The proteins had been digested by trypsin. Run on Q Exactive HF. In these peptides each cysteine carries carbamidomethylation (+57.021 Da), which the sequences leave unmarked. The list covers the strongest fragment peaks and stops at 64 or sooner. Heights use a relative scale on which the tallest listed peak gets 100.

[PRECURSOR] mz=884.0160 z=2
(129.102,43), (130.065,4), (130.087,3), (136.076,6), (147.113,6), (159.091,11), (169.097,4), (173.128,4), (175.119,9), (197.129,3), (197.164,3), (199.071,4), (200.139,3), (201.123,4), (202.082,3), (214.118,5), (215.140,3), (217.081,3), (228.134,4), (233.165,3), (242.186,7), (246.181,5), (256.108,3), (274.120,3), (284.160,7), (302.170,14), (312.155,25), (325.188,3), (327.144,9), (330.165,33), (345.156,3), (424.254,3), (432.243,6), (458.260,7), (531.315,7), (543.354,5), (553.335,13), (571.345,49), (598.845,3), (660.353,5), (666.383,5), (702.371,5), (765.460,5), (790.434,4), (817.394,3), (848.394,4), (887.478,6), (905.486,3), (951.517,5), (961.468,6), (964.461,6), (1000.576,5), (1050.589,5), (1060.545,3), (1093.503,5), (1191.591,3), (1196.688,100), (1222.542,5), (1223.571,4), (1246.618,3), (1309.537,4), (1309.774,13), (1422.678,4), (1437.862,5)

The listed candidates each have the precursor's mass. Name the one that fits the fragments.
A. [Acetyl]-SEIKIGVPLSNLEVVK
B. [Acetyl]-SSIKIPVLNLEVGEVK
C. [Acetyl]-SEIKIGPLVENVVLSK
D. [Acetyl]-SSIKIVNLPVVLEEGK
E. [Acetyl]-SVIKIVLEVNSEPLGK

B
Counting the matched b and y ions gives 2 for A, 15 for B, 1 for C, 9 for D and 1 for E.

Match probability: 99%
Labelled peaks: 147.11 y1, 246.18 y2, 432.24 y4, 531.32 y5, 660.35 y6, 887.48 y8, 1000.58 y9, 1196.69 y11, 598.85 y11^2, 1309.77 y12, 1437.86 y13, 217.08 b2, 330.17 b3, 458.26 b4, 571.35 b5, 129.10 y1-H2O, 130.09 y1-NH3, 199.07 b2-H2O, 312.16 b3-H2O, 553.34 b5-H2O, 302.17 a3, 173.13 int(SI-CO), 197.13 int(PV), 200.14 int(LN-CO), 201.12 int(SI), 228.13 int(LN), 242.19 int(IK), 424.25 int(PVLN), 666.38 int(PVLNLE)